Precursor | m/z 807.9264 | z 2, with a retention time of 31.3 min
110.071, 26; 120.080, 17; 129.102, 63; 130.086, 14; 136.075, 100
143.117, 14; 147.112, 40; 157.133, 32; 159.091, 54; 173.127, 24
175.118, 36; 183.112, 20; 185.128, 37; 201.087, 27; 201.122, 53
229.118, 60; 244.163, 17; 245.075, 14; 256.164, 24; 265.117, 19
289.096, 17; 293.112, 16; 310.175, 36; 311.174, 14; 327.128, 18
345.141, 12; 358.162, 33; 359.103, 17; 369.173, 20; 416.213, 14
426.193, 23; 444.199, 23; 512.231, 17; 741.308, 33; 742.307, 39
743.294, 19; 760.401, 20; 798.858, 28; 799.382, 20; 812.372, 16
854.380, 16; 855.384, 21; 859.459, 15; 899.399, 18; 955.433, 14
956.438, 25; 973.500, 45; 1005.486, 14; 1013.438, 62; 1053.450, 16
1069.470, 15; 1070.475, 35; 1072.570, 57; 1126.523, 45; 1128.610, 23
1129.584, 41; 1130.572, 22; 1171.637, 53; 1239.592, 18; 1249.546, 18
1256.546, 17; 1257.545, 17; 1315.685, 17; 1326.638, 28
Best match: AGDTVVVNVNVVEGSR (90%)
PTMs: none
Formula: C67H115N21O25
Theoretical neutral mass: 1613.8373 Da
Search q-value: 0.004
Measured neutral mass: 1613.838 Da
Order taken from the database: A1-T4, N10-S15
Labelled peaks: y10 1072.570, y11 1171.637, y9 973.500, y1 175.118, b5-H2O 426.193, y7 760.401, b4-H2O 327.128, y8 859.459, b4 345.141

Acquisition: Proteins were subjected to digestion with trypsin. The mass spectrometer used was Orbitrap Exploris 480, with HCD as the fragmentation method.